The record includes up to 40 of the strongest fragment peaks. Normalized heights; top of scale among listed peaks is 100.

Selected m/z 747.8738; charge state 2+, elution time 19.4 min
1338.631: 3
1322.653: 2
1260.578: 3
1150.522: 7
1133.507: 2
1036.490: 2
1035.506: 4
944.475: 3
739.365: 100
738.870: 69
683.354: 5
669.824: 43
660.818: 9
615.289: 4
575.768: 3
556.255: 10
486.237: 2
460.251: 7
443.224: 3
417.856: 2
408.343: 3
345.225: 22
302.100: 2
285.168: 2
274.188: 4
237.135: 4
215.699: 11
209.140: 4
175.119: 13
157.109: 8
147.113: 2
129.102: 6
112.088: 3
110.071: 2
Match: RQSNETYRDAVR
Reliability: 99%
Formula: C60H99N23O22; Monoisotopic mass: 1493.7335 Da; Precursor mass error: -0.3 ppm; Bonds covered: 8 of 11; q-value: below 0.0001; Neutral mass: 1493.733 Da
Peak annotations: 175.119 y1 | 274.188 y2 | 345.225 y3 | 460.251 y4 | 1338.631 y11 | 669.824 y11++ | 285.168 b2 | 486.237 b4 | 615.289 b5 | 1035.506 b8 | 1150.522 b9 | 575.768 b9++ | 660.818 b11++ | 157.109 y1-H2O | 443.224 y4-NH3 | 1133.507 b9-NH3 | 738.870 parent-H2O++ | 739.365 parent-NH3++ | 112.088 imm(R-NH3)

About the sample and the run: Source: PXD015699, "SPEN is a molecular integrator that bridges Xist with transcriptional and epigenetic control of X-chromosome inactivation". The specimen is from Mus musculus. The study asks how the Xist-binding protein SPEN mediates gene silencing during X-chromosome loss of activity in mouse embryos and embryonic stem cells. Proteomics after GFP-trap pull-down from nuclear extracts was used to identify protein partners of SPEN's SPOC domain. Conditions of this sample: material: nuclear extract; extract: GFP-trap immunoprecipitate. Protein digestion was performed with trypsin. The mass spectrometer used was Q Exactive HF-X, with HCD as the fragmentation method.